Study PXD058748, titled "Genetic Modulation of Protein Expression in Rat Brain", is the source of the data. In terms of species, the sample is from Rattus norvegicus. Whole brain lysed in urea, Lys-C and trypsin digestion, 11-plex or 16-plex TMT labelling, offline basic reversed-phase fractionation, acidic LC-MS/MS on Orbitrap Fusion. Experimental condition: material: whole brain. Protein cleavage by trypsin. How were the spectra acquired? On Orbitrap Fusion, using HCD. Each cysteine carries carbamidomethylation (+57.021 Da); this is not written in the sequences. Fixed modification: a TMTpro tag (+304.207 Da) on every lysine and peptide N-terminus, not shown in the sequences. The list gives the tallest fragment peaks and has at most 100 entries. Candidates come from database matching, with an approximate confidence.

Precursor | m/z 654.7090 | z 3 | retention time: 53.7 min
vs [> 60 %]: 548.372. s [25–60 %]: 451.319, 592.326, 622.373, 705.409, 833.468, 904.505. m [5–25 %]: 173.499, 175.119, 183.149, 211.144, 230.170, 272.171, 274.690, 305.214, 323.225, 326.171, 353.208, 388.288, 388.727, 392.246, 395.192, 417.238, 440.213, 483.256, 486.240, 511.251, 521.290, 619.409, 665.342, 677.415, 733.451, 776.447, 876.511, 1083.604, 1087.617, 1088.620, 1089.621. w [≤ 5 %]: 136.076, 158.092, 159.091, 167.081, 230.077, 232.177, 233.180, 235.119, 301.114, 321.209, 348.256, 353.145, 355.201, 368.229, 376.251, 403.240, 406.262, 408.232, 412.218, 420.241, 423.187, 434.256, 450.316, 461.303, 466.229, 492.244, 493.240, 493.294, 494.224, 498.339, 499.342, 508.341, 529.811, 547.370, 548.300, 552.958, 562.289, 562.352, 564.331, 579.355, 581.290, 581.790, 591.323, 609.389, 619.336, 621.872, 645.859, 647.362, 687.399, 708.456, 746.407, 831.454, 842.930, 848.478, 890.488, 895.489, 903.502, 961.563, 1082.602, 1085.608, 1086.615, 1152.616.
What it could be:
* SEALAGAPLDNAPK [0.99]
Chemical formula: C74[13C]14H146N18[15N]4O27 | Monoisotopic mass: 1961.1079 Da | Precursor mass error: -1.4 ppm | Share of listed intensity explained: 61% | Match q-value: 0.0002 | Protein: Large ribosomal subunit protein bL12m (Mrpl12, D3ZXF9)
Peak labels: 183.149 internal PL-CO, 211.144 internal PL, 230.077 internal DN, 274.690 y2²⁺, 301.114 internal DNA, 305.214 whole tag, 326.171 internal PLD, 392.246 b1, 440.213 internal PLDN, 451.319 y1, 493.294 a2, 511.251 internal PLDNA, 521.290 b2, 529.811 y7²⁺, 548.372 y2, 564.331 a3, 592.326 b3, 619.409 y3, 677.415 a4, 687.399 b4-H2O, 705.409 b4, 733.451 y4, 776.447 b5, 831.454 y5-NH3, 833.468 b6, 848.478 y5, 876.511 a7, 904.505 b7, 961.563 y6